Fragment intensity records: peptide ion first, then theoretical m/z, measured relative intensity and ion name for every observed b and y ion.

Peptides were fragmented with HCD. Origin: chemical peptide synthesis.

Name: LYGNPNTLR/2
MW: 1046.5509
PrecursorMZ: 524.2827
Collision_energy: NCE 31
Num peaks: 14
175.119 40 y1
277.155 150 b2
288.203 16 y2
300.677 72 y5++
334.176 48 b3
357.698 13 y6++
389.251 16 y3
448.219 26 b4
467.741 18 y8++
503.294 26 y4
600.346 513 y5
714.389 97 y6
771.411 999 y7
934.474 230 y8

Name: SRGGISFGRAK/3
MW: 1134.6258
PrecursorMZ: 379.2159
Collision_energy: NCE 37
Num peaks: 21
147.113 64 y1
151.085 2 b3++
179.595 17 b4++
216.140 9 y4++
218.150 80 y2
244.140 96 b2
279.653 38 b6++
289.674 81 y5++
301.162 70 b3
333.190 33 y6++
358.183 999 b4
374.251 32 y3
431.272 894 y4
459.749 18 b9++
471.267 338 b5
495.267 20 b10++
558.299 166 b6
578.341 410 y5
665.373 301 y6
705.368 6 b7
762.389 7 b8

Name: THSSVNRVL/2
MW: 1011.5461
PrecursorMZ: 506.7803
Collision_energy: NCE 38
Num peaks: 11
132.102 55 y1
239.114 579 b2
326.146 51 b3
391.699 27 b7++
441.233 14 b8++
456.257 104 y8++
501.314 67 y4
600.383 78 y5
687.415 286 y6
774.447 999 y7
911.506 15 y8

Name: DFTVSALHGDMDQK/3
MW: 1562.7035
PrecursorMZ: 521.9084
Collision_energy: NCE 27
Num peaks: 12
147.113 142 y1
263.103 214 b2
275.171 260 y2
364.150 85 b3
415.677 134 y7++
507.737 74 y9++
521.239 366 y4
551.253 486 y10++
600.788 333 y11++
651.311 999 y12++
693.287 188 y6
830.346 122 y7

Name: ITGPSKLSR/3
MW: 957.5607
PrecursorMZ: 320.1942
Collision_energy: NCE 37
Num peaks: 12
175.119 266 y1
215.139 13 b2
252.169 18 y4++
262.151 172 y2
295.685 23 y5++
344.211 161 y6++
372.722 110 y7++
375.235 408 y3
503.330 355 y4
590.362 999 y5
687.415 171 y6
744.436 69 y7

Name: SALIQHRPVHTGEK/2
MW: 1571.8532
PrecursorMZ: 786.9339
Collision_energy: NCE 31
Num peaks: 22
272.160 750 b3
333.177 345 y3
385.245 344 b4
434.225 701 y4
530.786 118 y9++
570.325 208 b10++
571.283 290 y5
594.815 234 y10++
620.849 134 b11++
649.360 160 b12++
650.362 120 b6
651.357 404 y11++
707.899 331 y12++
713.881 999 b13++
767.405 457 y7
806.463 450 b7
923.506 242 y8
1002.584 361 b9
1060.565 585 y9
1139.643 598 b10
1188.623 463 y10
1301.707 217 y11

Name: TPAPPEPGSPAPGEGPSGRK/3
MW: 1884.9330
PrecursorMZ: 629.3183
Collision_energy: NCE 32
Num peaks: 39
147.113 16 y1
199.108 194 b2
224.137 5 y4++
270.145 167 b3
272.664 43 y5++
301.174 95 y6++
303.214 4 y2
360.235 15 y3
365.696 25 y7++
367.198 53 b4
394.206 33 y8++
442.733 999 y9++
447.267 22 y4
464.250 9 b5
526.778 90 y11++
544.320 132 y5
570.294 20 y12++
593.293 138 b6
598.805 12 y13++
601.342 252 y6
647.331 264 y14++
690.346 4 b7
711.852 17 y15++
730.384 72 y7
747.367 41 b8
760.379 159 y16++
787.406 171 y8
808.905 458 y17++
834.399 199 b9
844.424 67 y18++
884.458 474 y9
931.452 5 b10
955.496 38 y10
1002.489 181 b11
1052.548 52 y11
1196.602 6 y13
1293.655 40 y14
1422.697 4 y15
1519.750 10 y16

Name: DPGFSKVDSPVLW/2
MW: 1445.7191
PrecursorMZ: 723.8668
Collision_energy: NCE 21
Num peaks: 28
205.097 357 y1
213.087 23 b2
270.108 40 b3
318.181 564 y2
417.177 84 b4
417.250 4 y3
467.219 6 b9++
504.209 21 b5
514.302 97 y4
515.746 133 b10++
565.280 442 b11++
589.316 3 y10++
601.334 45 y5
617.827 10 y11++
621.822 999 b12++
632.304 21 b6
666.353 39 y12++
716.361 12 y6
731.372 35 b7
815.430 11 y7
846.399 46 b8
933.431 89 b9
943.525 14 y8
1030.557 93 y9
1129.552 427 b11
1177.625 10 y10
1234.647 10 y11
1242.636 218 b12

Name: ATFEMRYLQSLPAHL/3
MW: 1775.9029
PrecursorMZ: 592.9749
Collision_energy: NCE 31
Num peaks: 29
132.102 60 y1
173.092 377 b2
219.129 47 y4++
269.161 613 y2
275.671 20 y5++
320.160 8 b3
340.198 64 y3
368.676 23 b6++
383.216 10 y7++
437.251 999 y4
449.203 24 b4
450.208 29 b7++
506.750 16 b8++
550.335 98 y5
580.244 13 b5
599.341 111 y10++
614.295 15 b10++
637.367 265 y6
664.861 395 y11++
729.382 534 y12++
736.345 48 b6
765.425 91 y7
802.916 724 y13++
823.411 11 b14++
853.440 60 y14++
899.408 90 b7
1012.492 61 b8
1041.573 16 y9
1227.583 25 b10

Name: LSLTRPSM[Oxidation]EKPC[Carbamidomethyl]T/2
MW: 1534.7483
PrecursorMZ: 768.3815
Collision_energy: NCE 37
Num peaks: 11
201.123 121 b2
280.096 597 y2
377.149 999 y3
391.165 35 y6++
415.255 31 b4
505.244 54 y4
571.356 236 b5
628.837 35 b11++
755.441 34 b7
1031.519 125 b9
1159.614 211 b10